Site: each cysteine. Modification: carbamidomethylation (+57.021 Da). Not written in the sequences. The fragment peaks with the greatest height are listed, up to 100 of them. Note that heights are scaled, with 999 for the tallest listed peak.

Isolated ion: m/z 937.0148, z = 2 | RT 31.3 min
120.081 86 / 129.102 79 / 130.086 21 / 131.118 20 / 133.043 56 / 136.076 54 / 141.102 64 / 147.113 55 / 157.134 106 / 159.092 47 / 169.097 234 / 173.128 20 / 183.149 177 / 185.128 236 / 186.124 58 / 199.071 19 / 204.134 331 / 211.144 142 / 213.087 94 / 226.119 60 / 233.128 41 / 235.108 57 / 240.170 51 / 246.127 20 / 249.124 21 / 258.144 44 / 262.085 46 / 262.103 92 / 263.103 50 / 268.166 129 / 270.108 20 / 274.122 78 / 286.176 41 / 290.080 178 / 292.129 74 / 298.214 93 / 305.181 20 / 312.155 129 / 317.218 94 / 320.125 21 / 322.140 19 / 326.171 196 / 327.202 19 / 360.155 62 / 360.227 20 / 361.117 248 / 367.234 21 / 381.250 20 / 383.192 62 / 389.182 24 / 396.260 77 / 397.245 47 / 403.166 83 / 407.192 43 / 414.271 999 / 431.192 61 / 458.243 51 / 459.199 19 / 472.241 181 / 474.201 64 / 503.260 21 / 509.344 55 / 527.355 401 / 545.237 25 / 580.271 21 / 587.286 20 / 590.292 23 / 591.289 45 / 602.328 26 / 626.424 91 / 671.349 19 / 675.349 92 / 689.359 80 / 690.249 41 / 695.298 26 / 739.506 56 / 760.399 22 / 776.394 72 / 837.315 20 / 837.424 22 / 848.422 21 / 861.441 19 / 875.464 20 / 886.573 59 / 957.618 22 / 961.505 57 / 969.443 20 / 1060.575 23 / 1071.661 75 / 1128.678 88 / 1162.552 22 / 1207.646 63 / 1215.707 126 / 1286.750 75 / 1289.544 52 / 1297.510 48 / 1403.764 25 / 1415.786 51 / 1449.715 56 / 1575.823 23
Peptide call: ALICEASGGGAFLVLPLGK
Conf.: 99%
Other possibilities: none close
Modifications: only the fixed ones
Elemental formula: C85H141N21O24S
Calculated mass: 1872.0179 Da
Mass error: -1.5 ppm
Backbone bonds with an ion: 16 of 18
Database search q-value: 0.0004
Protein's organism: Homo sapiens
Measured neutral mass: 1872.015 Da
Cleavage: one end was not made by the enzyme
Order taken from the database: A1-L2
Assigned peaks: 120.081 (F immonium); 129.102 (y1-H2O+); 130.086 (y1-NH3+); 133.043 (C(cam) immonium); 147.113 (y1+); 157.134 (a2+); 183.149 (internal-LP-CO); 185.128 (b2+); 186.124 (y2-H2O+); 204.134 (y2+); 211.144 (internal-LP); 246.127 (internal-IC-CO); 262.085 (internal-CE-CO); 268.166 (internal-PLG); 274.122 (internal-IC); 290.080 (internal-CE); 298.214 (b3+); 317.218 (y3+); 360.227 (internal-FLV); 361.117 (internal-CEA); 381.250 (internal-LPLG); 396.260 (y4-H2O+); 397.245 (y4-NH3+); 403.166 (internal-ICE); 414.271 (y4+); 458.243 (b4+); 474.201 (internal-ICEA); 527.355 (y5+); 587.286 (b5+); 626.424 (y6+); 739.506 (y7+); 886.573 (y8+); 957.618 (y9+); 969.443 (b11-H2O+); 1071.661 (y11+); 1128.678 (y12+); 1215.707 (y13+); 1286.750 (y14+); 1415.786 (y15+); 1575.823 (y16+)

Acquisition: Source species: Homo sapiens. The sample: material: sputum. The digesting enzyme was trypsin. Data acquired on Q Exactive HF.